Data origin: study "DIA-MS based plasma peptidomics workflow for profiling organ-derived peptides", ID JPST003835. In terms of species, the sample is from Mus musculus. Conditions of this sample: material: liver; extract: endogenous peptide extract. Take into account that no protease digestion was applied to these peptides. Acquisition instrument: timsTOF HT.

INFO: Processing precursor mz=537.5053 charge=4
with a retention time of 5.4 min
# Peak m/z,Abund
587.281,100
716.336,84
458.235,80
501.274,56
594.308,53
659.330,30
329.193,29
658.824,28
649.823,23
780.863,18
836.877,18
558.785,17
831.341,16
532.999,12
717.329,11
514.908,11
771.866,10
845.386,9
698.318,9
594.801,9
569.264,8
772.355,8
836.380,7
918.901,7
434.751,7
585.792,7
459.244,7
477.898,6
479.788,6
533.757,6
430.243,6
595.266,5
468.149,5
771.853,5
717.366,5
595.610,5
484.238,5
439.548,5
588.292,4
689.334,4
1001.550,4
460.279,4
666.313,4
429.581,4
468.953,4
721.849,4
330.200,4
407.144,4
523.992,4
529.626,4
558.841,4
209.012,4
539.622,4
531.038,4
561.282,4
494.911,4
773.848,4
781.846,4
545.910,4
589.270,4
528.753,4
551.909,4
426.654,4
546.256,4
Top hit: VLMNEEDTVHSNLNYIQQ [high, 90%]
Modifications: none
Molecular formula: C91H143N25O33S
Calculated monoisotopic mass: 2146.0001 Da
Intensity explained: 57%
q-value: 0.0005
Neutral mass: 2145.992 Da
Peaks accounted for:
| m/z | ion |
|---|---|
| 587.281 | b5 |
| 716.336 | b6 |
| 458.235 | b4 |
| 659.330 | y11(2+) isotope |
| 658.824 | y11(2+) |
| 649.823 | y11-H2O(2+) |
| 780.863 | y13(2+) |
| 836.877 | y14-NH3(2+) |
| 558.785 | y9(2+) |
| 831.341 | b7 |
| 532.999 | precursor-H2O(4+) |
| 771.866 | y13-H2O(2+) |
| 845.386 | y14(2+) |
| 698.318 | b6-H2O |
| 569.264 | b5-H2O |
| 772.355 | y13-NH3(2+) |
| 836.380 | y14-H2O(2+) |
| 430.243 | a4 |